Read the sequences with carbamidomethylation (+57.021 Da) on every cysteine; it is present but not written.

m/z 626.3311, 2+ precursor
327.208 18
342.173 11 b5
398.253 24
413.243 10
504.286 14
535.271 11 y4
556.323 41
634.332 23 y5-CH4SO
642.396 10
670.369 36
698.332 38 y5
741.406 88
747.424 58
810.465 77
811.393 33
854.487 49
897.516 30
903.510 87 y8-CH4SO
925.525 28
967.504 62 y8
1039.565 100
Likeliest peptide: AGGVGVLYNVM(+15.99)R
Assignment confidence: fairly high
Mods: oxidation on M11; Molecular formula: C54H90N16O16S; Intensity explained: 27%; Bond coverage: 4 of 11; Precursor neutral mass: 1250.648 Da; Order not fixed by the main ion series: A1-V4, V6-L7, N9-R12

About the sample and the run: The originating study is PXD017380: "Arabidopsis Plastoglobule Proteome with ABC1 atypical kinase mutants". Sample species: Arabidopsis thaliana. The study asks how loss of ABC1 atypical kinases changes the protein composition of chloroplast plastoglobules and thylakoids in Arabidopsis. Wild type and null mutants abc1k1, abc1k3 and abc1k6 were grown on soil, and plastoglobule and thylakoid proteins were separated on two gels (biological replicates). Each lane was cut into gel slices and analysed by label-free LC-MS/MS. Conditions of this sample: strain: Col-0; time: 2.5 weeks growth; medium: soil, 16 hour photoperiod. Proteolysis was carried out with trypsin. What were the spectra measured on? Q Exactive.